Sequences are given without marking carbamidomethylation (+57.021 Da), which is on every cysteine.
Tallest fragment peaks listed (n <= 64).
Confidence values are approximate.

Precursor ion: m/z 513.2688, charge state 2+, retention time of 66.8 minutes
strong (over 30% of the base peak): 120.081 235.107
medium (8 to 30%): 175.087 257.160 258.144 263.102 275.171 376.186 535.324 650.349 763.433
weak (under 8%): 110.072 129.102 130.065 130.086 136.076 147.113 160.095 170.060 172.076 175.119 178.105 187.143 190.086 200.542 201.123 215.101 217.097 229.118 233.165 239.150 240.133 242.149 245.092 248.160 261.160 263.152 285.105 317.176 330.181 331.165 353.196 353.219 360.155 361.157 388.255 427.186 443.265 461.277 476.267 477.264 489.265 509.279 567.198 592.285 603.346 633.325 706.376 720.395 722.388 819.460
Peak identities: 120.081 (F immonium), 129.102 (y1-18), 130.086 (y1-17), 147.113 (y1), 201.123 (int ID-28), 229.118 (int ID), 233.165 (int FI-28), 235.107 (a2), 242.149 (int IQ), 245.092 (b2-18), 257.160 (y2-18), 258.144 (y2-17), 261.160 (int FI), 263.102 (b2), 275.171 (y2), 376.186 (b3), 388.255 (y3), 535.324 (y4), 633.325 (y5-17), 650.349 (y5), 763.433 (y6)
Hits:
  DFIDFIQK (prob. 99%)
Modifications: none
Error: +0.1 ppm
Matched intensity: 73%
From protein: Tetraspanin (406108, A0A7M7GNX2)
Neutral mass: 1024.523 Da
Residues the ladder does not order: D1-F2

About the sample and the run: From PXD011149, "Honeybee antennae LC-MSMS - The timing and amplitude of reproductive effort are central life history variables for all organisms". Origin (species): Apis mellifera. Peptides were generated by digestion with trypsin. Analysis was carried out on Q Exactive.